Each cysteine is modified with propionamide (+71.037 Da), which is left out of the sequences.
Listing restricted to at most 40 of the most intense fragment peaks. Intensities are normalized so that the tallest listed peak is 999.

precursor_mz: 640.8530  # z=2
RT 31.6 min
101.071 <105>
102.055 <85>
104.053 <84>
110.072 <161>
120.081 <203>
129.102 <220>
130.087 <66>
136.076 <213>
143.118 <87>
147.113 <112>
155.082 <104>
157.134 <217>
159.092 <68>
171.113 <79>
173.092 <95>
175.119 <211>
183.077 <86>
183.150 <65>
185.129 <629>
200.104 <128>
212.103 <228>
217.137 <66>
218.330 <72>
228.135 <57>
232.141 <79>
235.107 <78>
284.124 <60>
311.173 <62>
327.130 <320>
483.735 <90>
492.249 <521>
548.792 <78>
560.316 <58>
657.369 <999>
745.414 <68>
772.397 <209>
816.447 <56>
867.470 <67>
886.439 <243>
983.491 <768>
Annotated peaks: 175.119 = y(1) +R, 232.141 = y(2) +G, 560.316 = y(5) +TNL, 657.369 = y(6) +P, 772.397 = y(7) +D, 886.439 = y(8) +N, 983.491 = y(9) +P, 492.249 = y(9)^2, 548.792 = y(10)^2 +L, 185.129 = b(2) +IA, 483.735 = y(9)-NH3^2, 157.134 = a(2), 143.118 = int LG-CO, 171.113 = int LG, 212.103 = int PN, 228.135 = int NL, 327.130 = int PND
Sequence: IALPNDPTNLGR [99%]
Mods: none
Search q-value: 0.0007
Neutral mass: 1279.691 Da
Specificity: one end was not made by the enzyme

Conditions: Digestion of the proteins employed trypsin. The measurements were made on Q Exactive.